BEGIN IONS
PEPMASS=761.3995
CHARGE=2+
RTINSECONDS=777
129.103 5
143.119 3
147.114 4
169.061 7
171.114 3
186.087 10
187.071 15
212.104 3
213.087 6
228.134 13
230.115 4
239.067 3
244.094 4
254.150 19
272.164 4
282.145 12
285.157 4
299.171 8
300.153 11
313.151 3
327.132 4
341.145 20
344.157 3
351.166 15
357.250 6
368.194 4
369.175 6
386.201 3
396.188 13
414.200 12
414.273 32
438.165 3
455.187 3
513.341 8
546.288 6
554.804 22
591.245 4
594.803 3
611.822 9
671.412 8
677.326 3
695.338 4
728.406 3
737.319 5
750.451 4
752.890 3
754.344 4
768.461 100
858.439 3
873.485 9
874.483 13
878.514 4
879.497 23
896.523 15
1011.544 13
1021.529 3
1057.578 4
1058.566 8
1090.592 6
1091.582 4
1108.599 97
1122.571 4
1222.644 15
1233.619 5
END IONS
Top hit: EGINPDQPGTVGPIK
Match probability: 99%
Close rivals: none
PTMs: none
Formula: C66H108N18O23
Bonds covered: 11 of 14
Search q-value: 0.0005
Measured neutral mass: 1520.784 Da
Residues the ladder does not order: E1-G2, G9-T10, P13-I14
Marked peaks: y1-H2O 129.103, internal GI-CO 143.119, y1 147.114, b2-H2O 169.061, internal GI 171.114, b2 187.071, internal NP 212.104, internal PD 213.087, internal IN 228.134, internal DQ 244.094, internal VGP 254.150, a3 272.164, b3-H2O 282.145, internal GIN 285.157, b3 300.153, internal NPD 327.132, internal PDQ 341.145, y3 357.250, a4 386.201, b4-H2O 396.188, b4 414.200, y4 414.273, internal NPDQ 455.187, y5 513.341, y11-NH3++ 546.288, y11++ 554.804, y12++ 611.822, y7 671.412, b7-NH3 737.319, y8-H2O 750.451, precursor-NH3++ 752.890, b7 754.344, y8 768.461, y9-H2O 878.514, y9-NH3 879.497, y9 896.523, y10 1011.544, y11-H2O 1090.592, y11-NH3 1091.582, y11 1108.599, y12 1222.644

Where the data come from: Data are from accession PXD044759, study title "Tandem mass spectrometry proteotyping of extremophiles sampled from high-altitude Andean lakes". The sample: organism: unclassified Chromatiaceae bacterium; strain: isolate SS13; material: cells. The protease here was trypsin. Data were collected on Q Exactive HF.